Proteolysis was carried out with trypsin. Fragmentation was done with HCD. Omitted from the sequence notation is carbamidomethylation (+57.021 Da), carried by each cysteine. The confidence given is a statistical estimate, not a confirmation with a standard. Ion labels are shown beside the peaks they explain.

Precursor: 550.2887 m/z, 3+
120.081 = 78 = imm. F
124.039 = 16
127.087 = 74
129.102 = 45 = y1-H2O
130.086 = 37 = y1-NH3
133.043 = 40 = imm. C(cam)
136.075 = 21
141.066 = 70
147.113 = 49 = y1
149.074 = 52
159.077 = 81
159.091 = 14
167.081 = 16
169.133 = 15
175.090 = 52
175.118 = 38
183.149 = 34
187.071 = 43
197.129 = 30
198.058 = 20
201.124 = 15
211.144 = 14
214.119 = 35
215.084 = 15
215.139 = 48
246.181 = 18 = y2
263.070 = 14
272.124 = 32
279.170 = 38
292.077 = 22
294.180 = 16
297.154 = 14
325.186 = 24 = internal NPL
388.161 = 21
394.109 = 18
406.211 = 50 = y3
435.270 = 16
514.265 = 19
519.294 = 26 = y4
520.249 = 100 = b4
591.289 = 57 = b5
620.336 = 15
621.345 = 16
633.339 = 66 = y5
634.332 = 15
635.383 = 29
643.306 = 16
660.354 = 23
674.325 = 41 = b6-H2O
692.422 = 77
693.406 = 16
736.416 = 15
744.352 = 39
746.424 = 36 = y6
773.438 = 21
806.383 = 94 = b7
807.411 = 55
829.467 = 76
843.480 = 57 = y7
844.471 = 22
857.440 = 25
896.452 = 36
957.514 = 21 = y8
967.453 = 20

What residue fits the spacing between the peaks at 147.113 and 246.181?
Gap of 99.068 observed, consistent with residue mass 99.068 for valine (V).

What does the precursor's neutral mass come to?
1647.844 Da = 3 × (m/z − 1.00728).

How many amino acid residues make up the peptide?
Residues: 14.

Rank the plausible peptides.
RTFDATNPLNLCVK, 99%

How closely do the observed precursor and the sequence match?
Since the calculated m/z is 550.2874, the error works out to +2.4 ppm.

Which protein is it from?
Serine/threonine-protein kinase Nek9 (NEK9, Q8TD19), residues 249 to 262.

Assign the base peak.
Peak m/z 520.249 -> b4: the first 4 residues (RTFD), charge 1+.